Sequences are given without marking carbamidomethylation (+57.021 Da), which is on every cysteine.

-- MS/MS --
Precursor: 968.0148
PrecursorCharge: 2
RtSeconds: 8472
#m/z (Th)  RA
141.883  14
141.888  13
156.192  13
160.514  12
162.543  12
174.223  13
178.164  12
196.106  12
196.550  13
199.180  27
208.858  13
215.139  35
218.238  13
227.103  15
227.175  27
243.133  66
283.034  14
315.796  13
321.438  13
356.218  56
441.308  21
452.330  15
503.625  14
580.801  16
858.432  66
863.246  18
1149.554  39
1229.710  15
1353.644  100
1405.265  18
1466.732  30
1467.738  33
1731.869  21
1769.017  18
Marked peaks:
internal-IL-CO	199.180
a2	215.139
internal-IL	227.175
b2	243.133
b3	356.218
y7	858.432
y9	1149.554
y11	1353.644
y12	1466.732
y12 iso1	1467.738
Peptide: EILLIGFYQPNEELTR
Posterior probability: 0.90
Molecular formula: C89H139N21O27; Calculated mass: 1934.0149 Da; Matched intensity: 58%; Bond coverage: 6 of 15; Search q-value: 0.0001; Source protein: GDP-mannose pyrophosphorylase Aa (GMPPA, A0A671XDT0); Position in protein: 75-90; Neutral mass: 1934.015 Da; Residues whose order the peaks leave open: E1-I2, G6-F7, Y8-Q9, P10-R16

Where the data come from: Sampled organism(s): Sparus aurata. The sample: material: liver; trial: hypoxia; time: 48 h. Proteins were cut into peptides with trypsin. Spectra were acquired on Q Exactive.